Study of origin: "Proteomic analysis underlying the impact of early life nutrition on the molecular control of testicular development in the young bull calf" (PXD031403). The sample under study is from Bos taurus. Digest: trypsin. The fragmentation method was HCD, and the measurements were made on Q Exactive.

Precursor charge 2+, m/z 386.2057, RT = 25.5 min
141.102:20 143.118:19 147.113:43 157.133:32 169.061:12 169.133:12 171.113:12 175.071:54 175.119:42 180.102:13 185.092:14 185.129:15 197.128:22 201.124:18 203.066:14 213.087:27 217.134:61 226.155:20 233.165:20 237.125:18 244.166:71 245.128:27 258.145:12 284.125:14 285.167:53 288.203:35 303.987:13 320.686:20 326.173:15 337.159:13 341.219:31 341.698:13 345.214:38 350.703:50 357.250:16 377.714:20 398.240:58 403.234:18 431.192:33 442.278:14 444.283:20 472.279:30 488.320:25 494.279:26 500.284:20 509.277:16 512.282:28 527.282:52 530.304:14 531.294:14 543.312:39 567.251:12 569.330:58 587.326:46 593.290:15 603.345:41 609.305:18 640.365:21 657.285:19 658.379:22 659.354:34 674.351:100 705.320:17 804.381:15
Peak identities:
| m/z | ion |
|---|---|
| 147.11 | y(1) +K |
| 244.17 | y(2) +P |
| 341.22 | y(3) +P |
| 398.24 | y(4) +G |
| 527.28 | y(5) +E |
| 674.35 | y(6) +F |
| 245.13 | b(2) +PF |
| 431.19 | b(4) +EG |
| 226.16 | y(2)-H2O |
| 509.28 | y(5)-H2O |
| 217.13 | a(2) |
| 284.13 | internal-EGP |
Peptide: PFEGPPK
ID confidence: very strong, 99%
Not ruled out: none
Chemical formula: C37H54N8O10; Precursor mass error: +0.7 ppm; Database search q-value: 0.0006; Residues the ladder does not order: none